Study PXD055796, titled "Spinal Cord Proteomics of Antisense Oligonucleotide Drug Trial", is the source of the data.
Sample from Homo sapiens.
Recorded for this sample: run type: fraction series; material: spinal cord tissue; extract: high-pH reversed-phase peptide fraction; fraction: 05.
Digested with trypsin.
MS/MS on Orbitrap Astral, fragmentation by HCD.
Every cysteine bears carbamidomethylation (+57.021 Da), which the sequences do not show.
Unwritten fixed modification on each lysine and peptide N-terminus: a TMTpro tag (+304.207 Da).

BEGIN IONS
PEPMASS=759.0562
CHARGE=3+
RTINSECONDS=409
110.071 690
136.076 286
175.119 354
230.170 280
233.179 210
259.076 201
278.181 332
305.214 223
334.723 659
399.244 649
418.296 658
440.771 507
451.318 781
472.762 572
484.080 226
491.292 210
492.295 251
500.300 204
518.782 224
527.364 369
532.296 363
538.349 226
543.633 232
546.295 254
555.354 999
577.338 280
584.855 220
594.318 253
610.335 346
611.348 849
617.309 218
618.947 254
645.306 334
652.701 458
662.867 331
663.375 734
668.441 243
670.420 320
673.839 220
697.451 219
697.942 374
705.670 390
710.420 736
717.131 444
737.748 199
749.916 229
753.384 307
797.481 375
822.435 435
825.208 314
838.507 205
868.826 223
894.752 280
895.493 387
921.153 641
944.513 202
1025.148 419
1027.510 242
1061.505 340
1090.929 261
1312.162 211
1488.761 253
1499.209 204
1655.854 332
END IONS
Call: LHLEM(+15.99)FCEGQVCK, probability 0.99
Mods: oxidation on M5; Formula: C86[13C]14H161N21[15N]4O28S3; Calculated mass: 2274.1456 Da; Matched intensity: 42%; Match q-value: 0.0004; From protein: Retinoid-binding protein 7 (RBP7, Q96R05); Position in protein: 116-128; Order not fixed by the main ion series: C7-E8, G9-Q10
Assignments: [(451.318, "y_1"), (611.348, "y_2"), (710.420, "y_3"), (895.493, "y_5"), (418.296, "b_1"), (555.354, "b_2"), (278.181, "b_2^2"), (668.441, "b_3"), (334.723, "b_3^2"), (797.481, "b_4"), (399.244, "b_4^2"), (944.513, "b_5"), (472.762, "b_5^2"), (546.295, "b_6^2"), (594.318, "y_2-NH3"), (617.309, "b_7-H2O^2"), (527.364, "a_2"), (753.384, "prec-NH3^3"), (110.071, "imm H"), (305.214, "whole tag")]